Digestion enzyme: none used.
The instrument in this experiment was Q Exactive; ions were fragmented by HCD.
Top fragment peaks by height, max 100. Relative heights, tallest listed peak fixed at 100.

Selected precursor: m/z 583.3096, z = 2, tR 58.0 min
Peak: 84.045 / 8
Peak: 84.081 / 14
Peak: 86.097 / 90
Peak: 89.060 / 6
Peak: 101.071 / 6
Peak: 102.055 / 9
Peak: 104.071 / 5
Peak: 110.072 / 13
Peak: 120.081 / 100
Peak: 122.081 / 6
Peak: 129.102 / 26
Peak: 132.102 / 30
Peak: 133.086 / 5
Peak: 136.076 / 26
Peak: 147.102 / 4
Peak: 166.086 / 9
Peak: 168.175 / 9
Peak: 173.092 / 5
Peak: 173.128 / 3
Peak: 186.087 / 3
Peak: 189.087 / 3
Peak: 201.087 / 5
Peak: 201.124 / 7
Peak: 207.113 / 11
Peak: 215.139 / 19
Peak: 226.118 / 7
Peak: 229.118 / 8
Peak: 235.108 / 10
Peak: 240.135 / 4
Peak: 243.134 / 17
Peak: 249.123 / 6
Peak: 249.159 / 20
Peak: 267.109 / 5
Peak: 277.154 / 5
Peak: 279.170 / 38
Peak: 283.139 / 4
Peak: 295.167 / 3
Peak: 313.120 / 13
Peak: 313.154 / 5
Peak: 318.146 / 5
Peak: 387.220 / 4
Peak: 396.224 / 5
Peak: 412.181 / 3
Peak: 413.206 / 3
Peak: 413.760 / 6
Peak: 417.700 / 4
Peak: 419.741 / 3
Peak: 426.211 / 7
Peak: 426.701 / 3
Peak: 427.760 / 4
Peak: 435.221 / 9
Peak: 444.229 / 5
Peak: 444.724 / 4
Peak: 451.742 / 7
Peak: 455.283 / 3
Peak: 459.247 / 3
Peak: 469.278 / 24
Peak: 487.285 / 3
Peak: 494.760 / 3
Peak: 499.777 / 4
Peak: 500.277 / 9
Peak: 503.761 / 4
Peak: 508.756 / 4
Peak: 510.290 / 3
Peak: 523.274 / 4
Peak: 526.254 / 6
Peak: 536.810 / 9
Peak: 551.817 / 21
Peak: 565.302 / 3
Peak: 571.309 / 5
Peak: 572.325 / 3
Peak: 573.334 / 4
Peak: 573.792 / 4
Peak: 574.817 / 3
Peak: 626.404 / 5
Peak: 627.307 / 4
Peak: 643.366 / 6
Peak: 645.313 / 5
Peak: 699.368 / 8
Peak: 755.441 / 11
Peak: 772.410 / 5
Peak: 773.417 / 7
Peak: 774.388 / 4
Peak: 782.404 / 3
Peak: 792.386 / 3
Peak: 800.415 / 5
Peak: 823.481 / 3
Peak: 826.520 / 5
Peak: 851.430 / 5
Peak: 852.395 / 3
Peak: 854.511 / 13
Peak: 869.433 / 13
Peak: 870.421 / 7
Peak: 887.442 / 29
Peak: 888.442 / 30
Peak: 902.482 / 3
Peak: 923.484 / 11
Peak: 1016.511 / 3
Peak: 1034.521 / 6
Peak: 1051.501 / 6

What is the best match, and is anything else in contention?
LEKEAQTSFL
Reliability: very strong, 99%

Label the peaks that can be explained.
84.05 is imm. E-H2O, 84.08 is imm. K-NH3, 86.10 is imm. L/I, 101.07 is imm. Q, 102.06 is imm. E, 120.08 is imm. F, 132.10 is y1, 173.09 is EA-CO internal, 189.09 is TS internal, 201.09 is EA internal, 207.11 is SF-CO internal, 215.14 is a2, 235.11 is SF internal, 243.13 is b2, 277.15 is b5-H2O 2+, 279.17 is y2, 435.22 is b8-H2O 2+, 444.23 is b8 2+, 500.28 is b4, 508.76 is b9-H2O 2+, 571.31 is b5, 699.37 is b6, 782.40 is b7-H2O, 800.42 is b7, 869.43 is b8-H2O, 870.42 is b8-NH3, 887.44 is b8, 888.44 is b8 iso1, 923.48 is y8, 1016.51 is b9-H2O, 1034.52 is b9

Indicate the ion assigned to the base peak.
The m/z 120.081 peak is imm. F, meaning the immonium ion of phenylalanine.

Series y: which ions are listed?
y1, y2 and y8.

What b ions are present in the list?
b2, b4, b5, b6, b7, b8 and b9.

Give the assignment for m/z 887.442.
At m/z 887.442: b8, corresponding to the first 8 residues (LEKEAQTS), charge 1+.